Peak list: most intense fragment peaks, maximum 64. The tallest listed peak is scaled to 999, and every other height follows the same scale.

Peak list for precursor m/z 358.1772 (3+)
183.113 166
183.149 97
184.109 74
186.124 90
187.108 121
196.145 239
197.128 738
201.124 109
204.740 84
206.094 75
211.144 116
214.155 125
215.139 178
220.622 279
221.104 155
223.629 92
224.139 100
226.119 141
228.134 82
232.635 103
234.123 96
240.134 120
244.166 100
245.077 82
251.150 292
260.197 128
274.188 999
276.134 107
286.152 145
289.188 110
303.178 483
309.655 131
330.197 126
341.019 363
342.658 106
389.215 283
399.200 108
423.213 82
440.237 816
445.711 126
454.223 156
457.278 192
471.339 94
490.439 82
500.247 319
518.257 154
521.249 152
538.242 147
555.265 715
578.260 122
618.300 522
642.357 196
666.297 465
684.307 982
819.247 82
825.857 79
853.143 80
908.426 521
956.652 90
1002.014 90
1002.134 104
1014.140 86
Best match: FQIEDHQR
ID confidence: very strong, 99%
Molecular formula: C46H69N15O15
Matched intensity: 44%
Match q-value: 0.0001
Protein's organism: Saccharomyces cerevisiae
Neutral mass: 1071.510 Da
Order not shown by the fragments: F1-Q2, Q7-R8
Explained peaks: y3(2+) = 220.622, internal-ED = 245.077, b2 = 276.134, y2-17 = 286.152, y2 = 303.178, y5(2+) = 342.658, b3 = 389.215, y6(2+) = 399.200, y3-17 = 423.213, y3 = 440.237, y7-18(2+) = 454.223, b4-18 = 500.247, b4 = 518.257, y4-17 = 538.242, y4 = 555.265, y5-18 = 666.297, y5 = 684.307, y7-17 = 908.426

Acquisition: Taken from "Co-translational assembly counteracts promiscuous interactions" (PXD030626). The sample derives from Saccharomyces cerevisiae. Sample conditions: material: affinity pull-down eluate. Digestion: trypsin. Source instrument: Orbitrap Fusion Lumos. Peaks come from MaxQuant's processed lists, in which most multiply charged fragments are given as 1+.